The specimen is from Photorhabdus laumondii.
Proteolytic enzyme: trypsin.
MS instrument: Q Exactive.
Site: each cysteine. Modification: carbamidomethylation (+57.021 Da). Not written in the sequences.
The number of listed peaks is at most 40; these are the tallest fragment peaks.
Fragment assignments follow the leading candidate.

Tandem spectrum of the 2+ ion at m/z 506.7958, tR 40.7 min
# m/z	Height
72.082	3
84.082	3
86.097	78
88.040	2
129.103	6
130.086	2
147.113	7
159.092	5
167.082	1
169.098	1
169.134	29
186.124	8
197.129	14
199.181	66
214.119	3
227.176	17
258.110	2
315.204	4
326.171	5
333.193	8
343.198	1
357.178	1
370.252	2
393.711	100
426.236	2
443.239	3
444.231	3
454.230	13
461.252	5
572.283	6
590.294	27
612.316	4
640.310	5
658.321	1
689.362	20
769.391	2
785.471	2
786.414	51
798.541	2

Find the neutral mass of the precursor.
Evaluating 2 × (m/z − 1.00728) gives 1011.577 Da.

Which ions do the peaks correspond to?
y1 +K 147.113
y2 +W 333.193
y3 +Q 461.252
y4 +E 590.294
y5 +V 689.362
y6 +P 786.414
y6++ 393.711
b2 +LL 227.176
y1-H2O 129.103
y1-NH3 130.086
y3-H2O 443.239
y4-H2O 572.283
y6-NH3 769.391
a2 199.181
internal-PV-CO 169.134
internal-PV 197.129
internal-EQ 258.110
internal-PVE 326.171
internal-VEQ 357.178
internal-PVEQ 454.230
internal-PVEQW 640.310
imm(V) 72.082
imm(K-NH3) 84.082
imm(L/I) 86.097
imm(W) 159.092

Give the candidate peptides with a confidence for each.
LLPVEQWK (confidence 0.99)

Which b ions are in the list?
b2.

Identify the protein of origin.
Xanthine-guanine phosphoribosyltransferase (gpt, Q7N7B4), residues 23 to 30.

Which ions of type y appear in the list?
y1, y2, y3, y4, y5 and y6.

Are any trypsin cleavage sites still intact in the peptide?
No site was missed.